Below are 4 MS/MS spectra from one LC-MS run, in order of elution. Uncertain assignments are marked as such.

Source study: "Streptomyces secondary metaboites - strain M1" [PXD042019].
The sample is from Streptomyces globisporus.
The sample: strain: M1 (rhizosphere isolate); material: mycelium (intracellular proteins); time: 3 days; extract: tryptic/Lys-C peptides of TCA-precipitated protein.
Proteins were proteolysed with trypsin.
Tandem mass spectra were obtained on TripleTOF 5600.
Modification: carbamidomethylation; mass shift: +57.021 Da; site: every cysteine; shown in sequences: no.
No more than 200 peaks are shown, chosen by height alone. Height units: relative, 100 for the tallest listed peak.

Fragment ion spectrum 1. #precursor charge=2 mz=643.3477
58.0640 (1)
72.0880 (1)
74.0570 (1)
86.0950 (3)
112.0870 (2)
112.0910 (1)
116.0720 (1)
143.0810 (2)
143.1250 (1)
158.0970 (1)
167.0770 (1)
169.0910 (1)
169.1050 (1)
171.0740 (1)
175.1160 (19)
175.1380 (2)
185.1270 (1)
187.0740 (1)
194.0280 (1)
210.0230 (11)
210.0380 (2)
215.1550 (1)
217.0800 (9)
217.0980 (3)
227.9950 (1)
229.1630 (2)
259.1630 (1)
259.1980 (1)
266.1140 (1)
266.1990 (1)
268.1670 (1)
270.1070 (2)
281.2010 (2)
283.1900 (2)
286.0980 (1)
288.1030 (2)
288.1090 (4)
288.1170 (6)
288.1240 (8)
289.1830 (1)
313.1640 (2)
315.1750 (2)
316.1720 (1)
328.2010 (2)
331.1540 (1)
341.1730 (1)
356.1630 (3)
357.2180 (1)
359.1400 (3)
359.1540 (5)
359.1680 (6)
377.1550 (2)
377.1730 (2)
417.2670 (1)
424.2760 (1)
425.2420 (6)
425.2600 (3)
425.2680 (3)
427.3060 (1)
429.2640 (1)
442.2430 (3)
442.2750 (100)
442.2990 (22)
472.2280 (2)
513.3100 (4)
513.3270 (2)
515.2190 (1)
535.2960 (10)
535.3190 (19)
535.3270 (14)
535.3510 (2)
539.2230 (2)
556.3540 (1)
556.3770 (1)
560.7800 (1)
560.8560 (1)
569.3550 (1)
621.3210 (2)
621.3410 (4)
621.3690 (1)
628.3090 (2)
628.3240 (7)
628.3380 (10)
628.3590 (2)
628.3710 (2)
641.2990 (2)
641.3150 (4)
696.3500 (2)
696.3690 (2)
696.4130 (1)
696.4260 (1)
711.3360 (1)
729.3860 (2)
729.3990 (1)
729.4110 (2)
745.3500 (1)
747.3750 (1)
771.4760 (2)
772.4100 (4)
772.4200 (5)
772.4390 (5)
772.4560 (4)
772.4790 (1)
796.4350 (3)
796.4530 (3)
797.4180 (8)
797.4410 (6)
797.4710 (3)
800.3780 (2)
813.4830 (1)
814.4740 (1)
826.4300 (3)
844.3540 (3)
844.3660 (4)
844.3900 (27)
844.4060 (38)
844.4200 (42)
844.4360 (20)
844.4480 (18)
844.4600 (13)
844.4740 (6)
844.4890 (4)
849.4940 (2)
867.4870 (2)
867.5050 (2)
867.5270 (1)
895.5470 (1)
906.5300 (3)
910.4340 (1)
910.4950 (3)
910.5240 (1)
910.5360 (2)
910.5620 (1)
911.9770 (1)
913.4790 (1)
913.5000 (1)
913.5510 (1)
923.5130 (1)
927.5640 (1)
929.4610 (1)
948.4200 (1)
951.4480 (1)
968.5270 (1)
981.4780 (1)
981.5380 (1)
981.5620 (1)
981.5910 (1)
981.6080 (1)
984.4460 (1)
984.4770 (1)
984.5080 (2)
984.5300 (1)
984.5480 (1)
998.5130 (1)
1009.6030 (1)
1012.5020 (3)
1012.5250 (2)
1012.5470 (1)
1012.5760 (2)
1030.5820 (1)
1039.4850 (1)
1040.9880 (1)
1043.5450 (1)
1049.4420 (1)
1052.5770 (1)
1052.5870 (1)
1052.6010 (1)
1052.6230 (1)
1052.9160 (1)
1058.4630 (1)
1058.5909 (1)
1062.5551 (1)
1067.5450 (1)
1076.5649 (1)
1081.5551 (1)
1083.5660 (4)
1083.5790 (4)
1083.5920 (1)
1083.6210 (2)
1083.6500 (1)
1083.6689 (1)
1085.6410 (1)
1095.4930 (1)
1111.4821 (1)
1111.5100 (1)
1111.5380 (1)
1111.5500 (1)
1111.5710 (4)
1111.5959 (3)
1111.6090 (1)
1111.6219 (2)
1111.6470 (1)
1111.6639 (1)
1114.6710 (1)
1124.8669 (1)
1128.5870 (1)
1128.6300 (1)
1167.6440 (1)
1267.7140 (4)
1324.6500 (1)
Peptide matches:
- TDAAITRDPAVR (prob. 99%)
Theoretical neutral mass: 1284.6786 Da; Protein match: 5-methyltetrahydropteroyltriglutamate--homocysteine methyltransferase (metE, A0ABN8VG45)
Assignments: 175.1160 y1 | 442.2750 y4 | 217.0800 b2 | 288.1170 b3 | 359.1540 b4 | 729.3860 b7 | 844.4200 b8 | 1012.5020 b10 | 1111.5710 b11 | 328.2010 y3-NH3 | 425.2420 y4-NH3 | 696.3690 y6-NH3 | 796.4350 y7-H2O | 797.4180 y7-NH3 | 910.4950 y8-NH3 | 981.5380 y9-NH3 | 1052.5770 y10-NH3 | 270.1070 b3-H2O | 984.5080 a10 | 1083.5790 a11 | 86.0950 imm L/I | 112.0870 imm R-NH3

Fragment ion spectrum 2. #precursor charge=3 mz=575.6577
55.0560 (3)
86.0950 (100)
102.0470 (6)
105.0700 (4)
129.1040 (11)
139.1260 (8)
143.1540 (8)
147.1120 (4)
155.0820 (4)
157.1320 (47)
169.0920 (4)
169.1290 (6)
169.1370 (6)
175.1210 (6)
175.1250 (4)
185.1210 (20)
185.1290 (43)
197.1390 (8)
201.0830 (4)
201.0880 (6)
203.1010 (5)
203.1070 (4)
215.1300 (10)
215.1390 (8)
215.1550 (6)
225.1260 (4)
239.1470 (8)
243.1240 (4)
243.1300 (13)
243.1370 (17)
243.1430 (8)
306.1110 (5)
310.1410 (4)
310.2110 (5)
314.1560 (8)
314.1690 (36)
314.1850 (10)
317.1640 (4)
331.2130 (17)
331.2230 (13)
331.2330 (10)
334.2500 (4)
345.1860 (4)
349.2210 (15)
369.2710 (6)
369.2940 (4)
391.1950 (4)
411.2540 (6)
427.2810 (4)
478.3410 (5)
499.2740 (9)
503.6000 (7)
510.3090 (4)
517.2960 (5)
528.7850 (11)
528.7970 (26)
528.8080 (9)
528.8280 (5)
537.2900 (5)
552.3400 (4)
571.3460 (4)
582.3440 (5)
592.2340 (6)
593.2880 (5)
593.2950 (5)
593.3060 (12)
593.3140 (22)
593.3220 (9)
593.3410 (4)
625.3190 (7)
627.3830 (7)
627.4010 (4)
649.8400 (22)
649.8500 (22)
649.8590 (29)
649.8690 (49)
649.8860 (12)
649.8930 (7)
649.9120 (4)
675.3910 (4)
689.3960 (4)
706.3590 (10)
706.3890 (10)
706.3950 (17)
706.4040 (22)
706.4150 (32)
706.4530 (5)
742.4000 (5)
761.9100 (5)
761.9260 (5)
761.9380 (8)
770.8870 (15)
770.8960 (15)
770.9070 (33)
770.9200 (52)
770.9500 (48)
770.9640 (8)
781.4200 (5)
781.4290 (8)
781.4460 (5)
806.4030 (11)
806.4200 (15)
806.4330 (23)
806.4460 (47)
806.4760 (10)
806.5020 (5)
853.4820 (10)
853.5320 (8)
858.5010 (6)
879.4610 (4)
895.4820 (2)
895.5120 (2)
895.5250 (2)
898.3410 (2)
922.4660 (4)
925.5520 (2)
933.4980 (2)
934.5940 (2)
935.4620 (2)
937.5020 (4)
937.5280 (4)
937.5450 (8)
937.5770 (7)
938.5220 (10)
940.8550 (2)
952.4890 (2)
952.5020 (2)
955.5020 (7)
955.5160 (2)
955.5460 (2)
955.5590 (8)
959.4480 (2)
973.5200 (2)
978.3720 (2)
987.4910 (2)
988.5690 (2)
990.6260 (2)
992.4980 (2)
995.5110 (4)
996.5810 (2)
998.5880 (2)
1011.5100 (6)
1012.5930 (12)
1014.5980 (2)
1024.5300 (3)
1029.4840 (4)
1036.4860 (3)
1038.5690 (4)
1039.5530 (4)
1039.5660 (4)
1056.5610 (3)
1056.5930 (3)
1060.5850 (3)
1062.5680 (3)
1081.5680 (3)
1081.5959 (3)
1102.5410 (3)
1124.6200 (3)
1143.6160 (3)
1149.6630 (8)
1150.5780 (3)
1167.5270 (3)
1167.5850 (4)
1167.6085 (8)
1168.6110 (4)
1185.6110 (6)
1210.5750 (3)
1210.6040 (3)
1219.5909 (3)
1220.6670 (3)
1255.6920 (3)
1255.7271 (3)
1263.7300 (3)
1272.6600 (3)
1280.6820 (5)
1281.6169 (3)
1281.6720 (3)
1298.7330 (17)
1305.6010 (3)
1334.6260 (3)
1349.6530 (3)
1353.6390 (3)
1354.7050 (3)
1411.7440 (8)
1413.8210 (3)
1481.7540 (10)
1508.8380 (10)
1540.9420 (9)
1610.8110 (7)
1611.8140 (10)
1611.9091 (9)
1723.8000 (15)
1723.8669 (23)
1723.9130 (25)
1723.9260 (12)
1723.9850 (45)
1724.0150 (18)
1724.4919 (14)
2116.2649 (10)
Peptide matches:
- IAELLETPVIEADRR (prob. 99%)
Theoretical neutral mass: 1723.9468 Da; Protein match: Phosphoenolpyruvate carboxylase (ppc, A0A927BHP2)
Assignments: 175.1210 y1 | 331.2230 y2 | 955.5460 y8 | 1056.5930 y9 | 528.7970 y9^2+ | 1185.6110 y10 | 593.3140 y10^2+ | 649.8590 y11^2+ | 706.3950 y12^2+ | 770.9200 y13^2+ | 806.4330 y14^2+ | 185.1290 b2 | 314.1690 b3 | 499.2740 y4-H2O | 937.5280 y8-H2O | 938.5220 y8-NH3 | 1038.5690 y9-H2O | 1039.5530 y9-NH3 | 1167.6085 y10-H2O | 1280.6820 y11-H2O | 761.9100 y13-H2O^2+ | 157.1320 a2 | 310.2110 internal PVI | 625.3190 internal PVIEAD | 86.0950 imm L/I | 1039.5660 y9-H2O isotope | 1168.6110 y10-H2O isotope

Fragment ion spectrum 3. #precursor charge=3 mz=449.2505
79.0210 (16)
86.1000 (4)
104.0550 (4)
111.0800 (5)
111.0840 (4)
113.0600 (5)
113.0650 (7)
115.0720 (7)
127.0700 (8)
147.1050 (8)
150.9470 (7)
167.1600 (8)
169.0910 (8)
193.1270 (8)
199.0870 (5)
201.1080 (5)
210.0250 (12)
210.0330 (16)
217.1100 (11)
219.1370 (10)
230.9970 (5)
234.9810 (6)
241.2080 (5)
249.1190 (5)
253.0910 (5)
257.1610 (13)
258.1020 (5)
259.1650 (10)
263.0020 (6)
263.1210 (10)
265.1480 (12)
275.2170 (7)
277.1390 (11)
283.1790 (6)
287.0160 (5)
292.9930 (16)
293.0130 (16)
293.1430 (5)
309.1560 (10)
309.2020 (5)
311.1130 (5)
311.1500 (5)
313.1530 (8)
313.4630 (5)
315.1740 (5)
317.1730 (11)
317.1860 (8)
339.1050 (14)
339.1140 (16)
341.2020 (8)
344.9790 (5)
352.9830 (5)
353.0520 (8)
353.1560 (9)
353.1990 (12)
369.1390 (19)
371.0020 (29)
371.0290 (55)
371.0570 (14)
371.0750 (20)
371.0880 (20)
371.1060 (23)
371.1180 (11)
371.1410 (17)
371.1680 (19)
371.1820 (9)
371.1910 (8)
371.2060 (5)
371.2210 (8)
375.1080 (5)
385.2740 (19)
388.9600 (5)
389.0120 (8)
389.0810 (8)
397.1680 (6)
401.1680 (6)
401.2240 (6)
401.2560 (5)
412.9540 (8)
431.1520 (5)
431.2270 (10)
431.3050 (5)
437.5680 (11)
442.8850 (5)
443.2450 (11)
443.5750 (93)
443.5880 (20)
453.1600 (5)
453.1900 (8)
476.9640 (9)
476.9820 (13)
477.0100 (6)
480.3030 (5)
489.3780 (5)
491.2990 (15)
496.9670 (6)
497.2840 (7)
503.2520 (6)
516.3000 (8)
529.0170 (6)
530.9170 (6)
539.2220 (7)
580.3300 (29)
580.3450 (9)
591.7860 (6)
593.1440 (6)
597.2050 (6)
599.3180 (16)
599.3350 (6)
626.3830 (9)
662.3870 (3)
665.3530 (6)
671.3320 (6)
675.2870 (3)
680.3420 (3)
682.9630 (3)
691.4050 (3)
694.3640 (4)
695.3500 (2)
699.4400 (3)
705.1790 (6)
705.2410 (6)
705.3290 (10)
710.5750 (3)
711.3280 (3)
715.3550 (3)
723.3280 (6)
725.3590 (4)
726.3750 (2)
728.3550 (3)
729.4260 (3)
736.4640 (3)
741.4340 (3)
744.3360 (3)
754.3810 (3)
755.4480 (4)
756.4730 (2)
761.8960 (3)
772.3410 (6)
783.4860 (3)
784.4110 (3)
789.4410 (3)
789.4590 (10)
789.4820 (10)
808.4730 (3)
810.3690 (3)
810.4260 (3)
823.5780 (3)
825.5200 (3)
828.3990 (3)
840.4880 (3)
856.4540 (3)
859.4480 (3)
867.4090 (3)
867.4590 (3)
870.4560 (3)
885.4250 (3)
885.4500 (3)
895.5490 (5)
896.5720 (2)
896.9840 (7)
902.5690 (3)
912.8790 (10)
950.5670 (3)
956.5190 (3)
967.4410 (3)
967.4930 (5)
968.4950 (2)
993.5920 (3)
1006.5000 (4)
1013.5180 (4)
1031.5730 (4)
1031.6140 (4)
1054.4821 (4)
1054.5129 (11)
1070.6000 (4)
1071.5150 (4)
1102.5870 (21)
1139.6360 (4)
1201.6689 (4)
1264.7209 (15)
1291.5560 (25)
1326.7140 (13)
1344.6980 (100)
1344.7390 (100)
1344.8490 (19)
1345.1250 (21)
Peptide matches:
- WGAEIYHTLKK (prob. 65%)
Assignments: 789.4590 y6 | 1031.5730 y8 | 516.3000 y8^2+ | 580.3300 y10^2+ | 1071.5150 b9 | 443.2450 prec-H2O^3+ | 443.5750 prec-NH3^3+

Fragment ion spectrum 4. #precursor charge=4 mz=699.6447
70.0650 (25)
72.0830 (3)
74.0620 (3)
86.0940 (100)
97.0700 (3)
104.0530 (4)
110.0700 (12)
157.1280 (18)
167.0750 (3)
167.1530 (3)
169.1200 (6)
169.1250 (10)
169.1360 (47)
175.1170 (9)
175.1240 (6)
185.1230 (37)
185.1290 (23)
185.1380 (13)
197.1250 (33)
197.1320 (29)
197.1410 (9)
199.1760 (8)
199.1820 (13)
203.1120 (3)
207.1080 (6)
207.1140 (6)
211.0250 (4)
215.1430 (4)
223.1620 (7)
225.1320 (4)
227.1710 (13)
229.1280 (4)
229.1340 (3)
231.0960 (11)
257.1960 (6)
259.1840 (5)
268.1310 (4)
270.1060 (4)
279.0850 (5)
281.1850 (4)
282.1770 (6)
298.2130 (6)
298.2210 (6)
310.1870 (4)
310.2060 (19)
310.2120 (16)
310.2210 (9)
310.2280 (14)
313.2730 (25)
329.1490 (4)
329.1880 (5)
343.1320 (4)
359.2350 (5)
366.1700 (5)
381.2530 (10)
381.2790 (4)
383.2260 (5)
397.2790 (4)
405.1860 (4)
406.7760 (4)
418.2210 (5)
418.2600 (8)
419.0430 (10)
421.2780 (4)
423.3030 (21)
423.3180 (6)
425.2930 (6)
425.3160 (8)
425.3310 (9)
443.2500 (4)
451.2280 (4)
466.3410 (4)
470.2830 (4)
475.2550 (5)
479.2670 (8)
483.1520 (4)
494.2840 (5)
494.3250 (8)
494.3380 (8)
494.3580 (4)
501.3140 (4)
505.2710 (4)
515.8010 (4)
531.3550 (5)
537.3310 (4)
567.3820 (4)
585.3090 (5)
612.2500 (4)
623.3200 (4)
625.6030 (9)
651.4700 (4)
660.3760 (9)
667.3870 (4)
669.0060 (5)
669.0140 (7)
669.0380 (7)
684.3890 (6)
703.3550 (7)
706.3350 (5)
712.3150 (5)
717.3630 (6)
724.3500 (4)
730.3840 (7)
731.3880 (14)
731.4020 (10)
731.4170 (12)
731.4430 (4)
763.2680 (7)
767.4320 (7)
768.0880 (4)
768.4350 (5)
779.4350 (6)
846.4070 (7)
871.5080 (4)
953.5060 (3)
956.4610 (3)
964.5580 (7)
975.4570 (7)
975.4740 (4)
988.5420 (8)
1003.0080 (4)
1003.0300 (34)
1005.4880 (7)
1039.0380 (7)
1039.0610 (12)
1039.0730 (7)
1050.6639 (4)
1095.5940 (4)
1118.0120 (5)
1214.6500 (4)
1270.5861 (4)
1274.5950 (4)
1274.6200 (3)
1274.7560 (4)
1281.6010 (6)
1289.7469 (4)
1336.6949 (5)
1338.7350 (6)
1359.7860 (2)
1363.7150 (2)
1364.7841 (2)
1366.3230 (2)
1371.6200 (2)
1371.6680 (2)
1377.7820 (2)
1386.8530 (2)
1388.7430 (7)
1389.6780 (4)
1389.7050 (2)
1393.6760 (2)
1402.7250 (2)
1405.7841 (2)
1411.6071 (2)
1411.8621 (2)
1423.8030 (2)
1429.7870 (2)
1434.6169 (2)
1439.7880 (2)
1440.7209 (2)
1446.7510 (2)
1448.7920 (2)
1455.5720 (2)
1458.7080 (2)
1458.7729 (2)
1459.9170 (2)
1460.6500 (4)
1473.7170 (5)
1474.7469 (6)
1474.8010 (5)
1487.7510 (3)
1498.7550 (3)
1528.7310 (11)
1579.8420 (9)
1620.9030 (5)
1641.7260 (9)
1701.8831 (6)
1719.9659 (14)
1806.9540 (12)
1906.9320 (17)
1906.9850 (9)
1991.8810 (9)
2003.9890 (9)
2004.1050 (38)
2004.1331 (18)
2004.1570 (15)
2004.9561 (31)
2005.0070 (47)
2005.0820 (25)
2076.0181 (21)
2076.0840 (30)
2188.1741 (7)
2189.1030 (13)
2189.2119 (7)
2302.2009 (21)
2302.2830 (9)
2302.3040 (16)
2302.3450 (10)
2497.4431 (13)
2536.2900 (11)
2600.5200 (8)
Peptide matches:
- LALPVLLAPTSPQRLLHEDAEIATAR (prob. 90%)
Theoretical neutral mass: 2794.5705 Da
Assignments: 175.1170 y1 | 660.3760 y6 | 731.4020 y7 | 975.4570 y9 | 1806.9540 y16 | 2005.0820 y18 | 1003.0300 y18^2+ | 669.0140 y18^3+ | 2076.0840 y19 | 2189.2119 y20 | 730.3840 y20^3+ | 2302.2830 y21 | 768.0880 y21^3+ | 185.1290 b2 | 298.2130 b3 | 494.3380 b5 | 229.1280 y2-NH3 | 329.1880 y3-H2O | 1701.8831 y15-H2O | 466.3410 a5 | 310.2120 internal LPV | 381.2530 internal ALPV | 397.2790 internal VLLA | 70.0650 imm P | 72.0830 imm V | 86.0940 imm L/I | 110.0700 imm H